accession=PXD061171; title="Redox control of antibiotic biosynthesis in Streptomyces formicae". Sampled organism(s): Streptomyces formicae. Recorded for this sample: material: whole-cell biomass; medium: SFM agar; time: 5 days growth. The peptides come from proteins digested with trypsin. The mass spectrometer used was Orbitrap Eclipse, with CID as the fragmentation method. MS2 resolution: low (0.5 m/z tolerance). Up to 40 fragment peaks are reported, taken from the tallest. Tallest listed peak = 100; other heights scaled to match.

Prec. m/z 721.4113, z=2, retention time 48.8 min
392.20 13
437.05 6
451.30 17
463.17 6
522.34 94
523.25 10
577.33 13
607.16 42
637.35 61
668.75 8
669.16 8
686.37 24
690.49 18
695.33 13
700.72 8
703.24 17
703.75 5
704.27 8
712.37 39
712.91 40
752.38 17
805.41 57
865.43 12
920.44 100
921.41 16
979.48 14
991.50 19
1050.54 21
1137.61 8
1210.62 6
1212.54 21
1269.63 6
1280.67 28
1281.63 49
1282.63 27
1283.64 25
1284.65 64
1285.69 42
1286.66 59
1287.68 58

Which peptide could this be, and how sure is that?
[+304.2071]-SANLDDAK[+304.2071]
Posterior probability: 0.99

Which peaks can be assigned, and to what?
[(392.20, "b1"), (451.30, "y1"), (463.17, "b2"), (522.34, "y2"), (523.25, "y2 13C"), (577.33, "b3"), (637.35, "y3"), (690.49, "b4"), (712.37, "prec-H2O²⁺"), (752.38, "y4"), (805.41, "b5"), (865.43, "y5"), (920.44, "b6"), (921.41, "b6 13C"), (979.48, "y6"), (991.50, "b7"), (1050.54, "y7")]

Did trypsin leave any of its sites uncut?
None present.

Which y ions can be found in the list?
y1, y2, y3, y4, y5, y6 and y7.